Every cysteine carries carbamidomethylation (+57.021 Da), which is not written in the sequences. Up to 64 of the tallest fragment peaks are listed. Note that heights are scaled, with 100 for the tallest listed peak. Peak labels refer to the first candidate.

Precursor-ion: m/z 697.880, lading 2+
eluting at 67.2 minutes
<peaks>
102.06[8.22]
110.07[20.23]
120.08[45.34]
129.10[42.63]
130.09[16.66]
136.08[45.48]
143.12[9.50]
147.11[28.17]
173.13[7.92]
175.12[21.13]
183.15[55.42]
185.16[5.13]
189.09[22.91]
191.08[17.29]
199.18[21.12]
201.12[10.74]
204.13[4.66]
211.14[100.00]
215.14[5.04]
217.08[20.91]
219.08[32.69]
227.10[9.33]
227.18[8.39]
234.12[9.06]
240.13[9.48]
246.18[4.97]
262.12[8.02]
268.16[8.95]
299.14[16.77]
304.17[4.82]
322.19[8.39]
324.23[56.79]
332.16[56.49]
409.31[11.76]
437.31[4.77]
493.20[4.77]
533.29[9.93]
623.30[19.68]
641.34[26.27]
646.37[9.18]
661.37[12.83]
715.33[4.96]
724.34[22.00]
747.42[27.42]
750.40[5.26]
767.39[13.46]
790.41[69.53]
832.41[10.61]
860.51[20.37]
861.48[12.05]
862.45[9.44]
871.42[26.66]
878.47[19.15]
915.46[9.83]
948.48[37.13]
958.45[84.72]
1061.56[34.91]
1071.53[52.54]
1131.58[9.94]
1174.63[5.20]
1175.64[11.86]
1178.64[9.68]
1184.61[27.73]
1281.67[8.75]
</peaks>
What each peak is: [(147.11, "y(1) +K"), (204.13, "y(2) +G"), (623.30, "y(7)"), (724.34, "y(8) +T"), (871.42, "y(9) +F"), (958.45, "y(10) +S"), (1071.53, "y(11) +I"), (1184.61, "y(12) +L"), (1281.67, "y(13) +P"), (641.34, "y(13) 2+"), (211.14, "b(2) +IP"), (324.23, "b(3) +L"), (437.31, "b(4) +I"), (129.10, "y(1)-H2O"), (130.09, "y(1)-NH3"), (183.15, "a(2)"), (409.31, "a(4)"), (173.13, "int. IS-CO"), (189.09, "int. ST"), (199.18, "int. LI-CO"), (201.12, "int. IS"), (227.18, "int. LI"), (120.08, "imm F")]
Match: IPLISFTGSTSSGK
Match confidence: 99%
PTMs: none
Elemental formula: C62H103N15O21
Backbone bonds with an ion: 9 of 13
Residues the ladder does not order: G8-S12
Apparently also in the isolation window: M(+15.99)AIISAEPIEFR/2 at m/z 696.86, with y(1) 175.12, b(2) 219.08, y(2) 322.19, b(3) 332.16, y(5) 661.37, y(6) 790.41, y(8) 948.48, y(9) 1061.56

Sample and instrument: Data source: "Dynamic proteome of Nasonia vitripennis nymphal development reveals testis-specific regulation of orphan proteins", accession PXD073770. Organism: Nasonia vitripennis. For digestion, trypsin was used. For these measurements the instrument was Q Exactive HF.